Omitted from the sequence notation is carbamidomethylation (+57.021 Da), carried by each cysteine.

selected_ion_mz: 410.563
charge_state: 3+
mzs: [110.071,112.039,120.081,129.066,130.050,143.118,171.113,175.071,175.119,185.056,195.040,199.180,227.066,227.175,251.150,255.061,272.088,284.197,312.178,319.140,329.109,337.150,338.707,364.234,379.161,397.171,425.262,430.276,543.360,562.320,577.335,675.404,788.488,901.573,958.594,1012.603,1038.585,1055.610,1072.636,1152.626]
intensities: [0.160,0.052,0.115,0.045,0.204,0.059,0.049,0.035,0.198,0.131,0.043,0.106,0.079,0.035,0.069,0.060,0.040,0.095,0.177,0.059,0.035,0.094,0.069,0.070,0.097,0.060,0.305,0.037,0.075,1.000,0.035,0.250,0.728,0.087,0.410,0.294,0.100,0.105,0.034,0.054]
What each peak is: 175.12 y1 +R, 312.18 y2 +H, 425.26 y3 +I, 562.32 y4 +H, 675.40 y5 +L, 788.49 y6 +L, 901.57 y7 +L, 958.59 y8 +G, 1072.64 y9 +N, 272.09 b2 +[Acetyl]-DN, 329.11 b3 +G, 1055.61 y9-NH3, 255.06 b2-NH3, 130.05 a1, 143.12 int(GL-CO), 171.11 int(GL), 199.18 int(LL-CO), 227.18 int(LL), 251.15 int(LH), 284.20 int(GLL), 364.23 int(LLH), 110.07 imm(H)
Peptide matches:
- [Acetyl]-DNGLLLHIHR	80%
Observed mass: 1228.667 Da

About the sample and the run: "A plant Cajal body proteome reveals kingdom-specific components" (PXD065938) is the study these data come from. The sample comes from Nicotiana benthamiana. Formaldehyde-fixed leaves; FANS then FAPS of CoilinA-GFP particles, ultracentrifugation; or TurboID biotin labelling with streptavidin enrichment. SDS-PAGE in-gel digestion, C18 StageTips; nanoLC-MS/MS on Exploris 480 (top20 HCD) or Q Exactive HF (top7). The sample: material: leaf nuclear fractions and isolated Cajal bodies; extract: fluorescence-activated sorted nuclei and particles, crosslink reversed; method: label-free, Orbitrap Exploris 480, top20 HCD; pooled peak list. Peptides were produced with trypsin as the protease. Processing: isotope clusters collapsed and converted to charge 1; other peaks left as measured.